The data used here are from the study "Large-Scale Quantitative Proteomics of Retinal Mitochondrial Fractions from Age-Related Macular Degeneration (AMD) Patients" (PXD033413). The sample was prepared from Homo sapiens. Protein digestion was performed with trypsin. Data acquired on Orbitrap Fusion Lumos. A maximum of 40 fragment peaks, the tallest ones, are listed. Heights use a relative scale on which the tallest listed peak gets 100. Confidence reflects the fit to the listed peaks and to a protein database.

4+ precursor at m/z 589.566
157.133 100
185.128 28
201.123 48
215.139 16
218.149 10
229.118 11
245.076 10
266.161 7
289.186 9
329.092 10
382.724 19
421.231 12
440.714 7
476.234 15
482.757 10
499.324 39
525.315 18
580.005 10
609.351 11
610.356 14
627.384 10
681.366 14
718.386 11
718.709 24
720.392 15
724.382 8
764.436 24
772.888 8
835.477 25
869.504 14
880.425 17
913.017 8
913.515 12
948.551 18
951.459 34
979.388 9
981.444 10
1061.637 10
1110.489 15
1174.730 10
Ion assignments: 218.149 y2 +AK; 289.186 y3 +A; 499.324 y5 +PL; 627.384 y6 +Q; 764.436 y7 +H; 382.724 y7(2+); 835.477 y8 +A; 948.551 y9 +L; 1061.637 y10 +L; 1174.730 y11 +I; 869.504 y16(2+); 580.005 y16(3+); 913.017 y17(2+) +S; 681.366 y19(3+) +GC[+57.0215]; 724.382 y20(3+) +E; 185.128 b2 +AL; 201.123 y2-NH3; 610.356 y6-NH3; 157.133 a2; 215.139 int TI; 913.515 y17(2+) 13C
Sequence: ALEGC[+57.0215]SPDHTIILLAHQPLAAK (very high, 99%)
Theoretical neutral mass: 2354.2417 Da | Share of listed intensity explained: 64% | Bonds covered: 13 of 21 | Taxon: Homo sapiens | Neutral mass: 2354.235 Da | Order taken from the database: A1-L2, G4-C5, P7-I11, P18-L19, A21-K22